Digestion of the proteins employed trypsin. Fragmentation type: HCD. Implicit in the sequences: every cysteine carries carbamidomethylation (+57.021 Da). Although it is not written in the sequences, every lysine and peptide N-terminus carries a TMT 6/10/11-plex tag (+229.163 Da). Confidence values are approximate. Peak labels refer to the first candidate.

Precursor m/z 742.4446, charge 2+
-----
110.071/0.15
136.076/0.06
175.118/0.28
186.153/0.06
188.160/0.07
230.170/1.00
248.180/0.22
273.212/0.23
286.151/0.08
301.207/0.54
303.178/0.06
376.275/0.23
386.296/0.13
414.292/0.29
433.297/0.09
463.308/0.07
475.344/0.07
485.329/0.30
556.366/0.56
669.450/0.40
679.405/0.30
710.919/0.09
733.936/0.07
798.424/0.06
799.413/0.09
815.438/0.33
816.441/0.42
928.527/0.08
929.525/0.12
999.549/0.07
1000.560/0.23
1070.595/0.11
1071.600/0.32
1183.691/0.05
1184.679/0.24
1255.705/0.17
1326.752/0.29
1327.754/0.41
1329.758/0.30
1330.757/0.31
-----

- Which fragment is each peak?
  230.17 [tag ion], 556.37 [b(4)], 301.21 [b(1)], 669.45 [b(5)], 815.44 [y(8)], 485.33 [b(3)], 414.29 [b(2)], 175.12 [y(1)], 273.21 [a(1)], 386.30 [a(2)], 1070.60 [y(11)], 286.15 [y(2)-NH3], 928.53 [y(9)], 733.94 [p-NH3++], 303.18 [y(2)], 1183.69 [y(12)]

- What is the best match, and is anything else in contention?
  1. ALAALPSAGSLQR: 99%

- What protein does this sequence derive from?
  Protein scribble homolog (Scrib, Q80U72, Mus musculus), residues 1256 to 1268.

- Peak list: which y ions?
  y1, y2, y8, y9, y11 and y12.

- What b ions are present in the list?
  b1, b2, b3, b4 and b5.